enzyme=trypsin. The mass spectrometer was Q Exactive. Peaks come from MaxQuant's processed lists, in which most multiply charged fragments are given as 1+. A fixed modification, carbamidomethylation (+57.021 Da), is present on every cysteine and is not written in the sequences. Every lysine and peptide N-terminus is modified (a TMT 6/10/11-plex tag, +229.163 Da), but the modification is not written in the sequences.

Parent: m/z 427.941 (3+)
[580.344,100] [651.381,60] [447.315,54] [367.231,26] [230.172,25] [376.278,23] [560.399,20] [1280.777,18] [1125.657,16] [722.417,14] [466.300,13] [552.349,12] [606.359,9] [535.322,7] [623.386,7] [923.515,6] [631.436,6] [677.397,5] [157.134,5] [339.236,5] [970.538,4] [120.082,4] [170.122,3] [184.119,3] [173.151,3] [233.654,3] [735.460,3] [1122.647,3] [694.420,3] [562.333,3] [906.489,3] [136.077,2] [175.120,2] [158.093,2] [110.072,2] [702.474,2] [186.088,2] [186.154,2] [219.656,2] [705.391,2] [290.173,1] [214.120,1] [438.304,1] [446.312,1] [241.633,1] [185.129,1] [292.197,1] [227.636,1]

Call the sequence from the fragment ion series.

The precursor at m/z 427.941, charge 3+, has a neutral mass of 1280.801 Da.

The y series goes from the C-terminus, and its starting value is water plus a proton (19.018):
y1 376.278: +357.260 = K(+229.16)
y2 447.315: +71.037 = A
y3 560.399: +113.084 = L/I
y4 631.436: +71.037 = A
y5 702.474: +71.038 = A
From the end of the y ladder to the whole peptide (MH+): 579.33 = an unresolved gap

From a start of one proton (1.007), the b ions read from the N-terminal end:
b1 367.231: +366.224 = H with the terminal +229.16
b2 466.300: +99.069 = V
b3 580.344: +114.044 = N
b4 651.381: +71.037 = A
b5 722.417: +71.036 = A
Whole peptide (MH+, less water) minus the last b ion: 541.38 = an unresolved gap

Match: HVNAAIAK, calculated mass 1280.797 Da. These steps cannot tell L from I.

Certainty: very high
Labelled peaks: imm(H) at 110.072 | int AI-CO at 157.134 | int NA-CO at 158.093 | b1^2 at 184.119 | int AI at 185.129 | int NA at 186.088 | int VN at 214.120 | cleaved tag at 230.172 | b2^2 at 233.654 | a1 at 339.236 | b1 at 367.231 | y1 at 376.278 | a2 at 438.304 | y2 at 447.315 | b2 at 466.300 | a3 at 552.349 | y3 at 560.399 | b3-H2O at 562.333 | b3 at 580.344 | a4 at 623.386 | y4 at 631.436 | b4 at 651.381 | a5 at 694.420 | y5 at 702.474 | b5-NH3 at 705.391 | b5 at 722.417